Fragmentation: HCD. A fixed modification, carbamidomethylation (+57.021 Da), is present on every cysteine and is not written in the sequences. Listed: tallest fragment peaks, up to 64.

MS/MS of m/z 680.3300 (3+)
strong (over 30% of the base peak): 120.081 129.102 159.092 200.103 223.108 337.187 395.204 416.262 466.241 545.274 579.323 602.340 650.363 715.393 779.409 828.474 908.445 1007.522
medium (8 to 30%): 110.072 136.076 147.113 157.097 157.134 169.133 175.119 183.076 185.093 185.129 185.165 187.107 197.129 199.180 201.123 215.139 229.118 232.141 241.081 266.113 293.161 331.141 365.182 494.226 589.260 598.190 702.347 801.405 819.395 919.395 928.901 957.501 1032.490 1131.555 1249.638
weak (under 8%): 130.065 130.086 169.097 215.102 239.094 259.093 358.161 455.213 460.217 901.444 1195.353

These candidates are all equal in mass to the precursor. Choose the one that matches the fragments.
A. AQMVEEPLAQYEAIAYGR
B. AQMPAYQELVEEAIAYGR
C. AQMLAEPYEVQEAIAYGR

The peptide is AQMPAYQELVEEAIAYGR (B). Compare the matched b and y ions: 9 for A, 15 for B and 9 for C.

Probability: 0.99
Explained peaks: 200.103 is b2 | 466.241 is y4 | 908.445 is y8 | 579.323 is y5 | 650.363 is y6 | 779.409 is y7 | 395.204 is y3 | 1007.522 is y9 | 136.076 is immonium Y | 919.395 is b8 | 175.119 is y1 | 232.141 is y2 | 157.134 is int(AI-CO) | 589.260 is int(PAYQE) | 1032.490 is b9 | 201.123 is int(VE-CO) | 183.076 is b2-NH3 | 702.347 is int(PAYQEL) | 331.141 is b3 | 1249.638 is y11 | 229.118 is int(VE) | 241.081 is int(EE-H2O) | 1131.555 is b10 | 185.129 is int(AI) | 259.093 is int(EE) | 358.161 is int(VEE) | 169.097 is int(PA) | 460.217 is int(PAYQ)